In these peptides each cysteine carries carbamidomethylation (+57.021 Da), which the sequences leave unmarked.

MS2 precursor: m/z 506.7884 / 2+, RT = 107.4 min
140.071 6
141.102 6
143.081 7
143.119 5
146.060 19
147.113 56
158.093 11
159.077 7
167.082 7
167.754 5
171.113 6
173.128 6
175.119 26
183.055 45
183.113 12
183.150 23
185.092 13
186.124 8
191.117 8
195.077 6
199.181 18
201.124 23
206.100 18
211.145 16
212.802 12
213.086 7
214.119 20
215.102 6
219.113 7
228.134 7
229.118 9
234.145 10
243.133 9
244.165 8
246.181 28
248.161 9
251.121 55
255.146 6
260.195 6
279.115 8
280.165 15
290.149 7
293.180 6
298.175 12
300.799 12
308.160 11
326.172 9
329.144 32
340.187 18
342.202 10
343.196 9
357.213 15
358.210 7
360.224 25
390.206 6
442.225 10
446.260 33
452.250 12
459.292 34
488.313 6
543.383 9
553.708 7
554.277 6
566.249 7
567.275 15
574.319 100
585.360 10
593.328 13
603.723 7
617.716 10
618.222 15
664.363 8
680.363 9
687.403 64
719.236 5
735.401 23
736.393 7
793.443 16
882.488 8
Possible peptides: {"[-17.0265]-QTILDVNVK": 0.99}
PTMs: cyclisation to pyroglutamate on the N-terminus | Elemental formula: C45H77N11O15 | Monoisotopic mass: 1011.5601 Da | Matched intensity: 35% | Cleavages seen: 7 of 8 | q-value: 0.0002 | Protein's organism: Rattus norvegicus | Neutral mass: 1011.562 Da
Explained peaks: 147.11 = y1; 246.18 = y2; 360.22 = y3; 459.29 = y4; 574.32 = y5; 687.40 = y6; 213.09 = b2; 326.17 = b3; 554.28 = b5; 343.20 = y3-NH3; 195.08 = b2-H2O; 308.16 = b3-H2O; 185.09 = a2; 298.18 = a3; 329.14 = internal DVN; 342.20 = internal ILD
Probably mixed in: MFAAFPTTK [z=2] - 248.16 = y2; 279.12 = b2; 446.26 = y4; 593.33 = y5; 664.36 = y6; 735.40 = y7

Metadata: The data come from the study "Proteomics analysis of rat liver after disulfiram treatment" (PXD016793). Sample organism: Rattus norvegicus. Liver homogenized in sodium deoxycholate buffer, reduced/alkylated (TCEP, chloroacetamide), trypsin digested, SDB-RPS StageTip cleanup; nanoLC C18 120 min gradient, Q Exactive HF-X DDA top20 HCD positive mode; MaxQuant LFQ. The sample: strain: Sprague-Dawley; material: liver; treatment: disulfiram; dose: 100 mg/kg body weight; medium: standard diet; time: 12 weeks. Protein digestion was performed with trypsin. How were the ions fragmented? By HCD.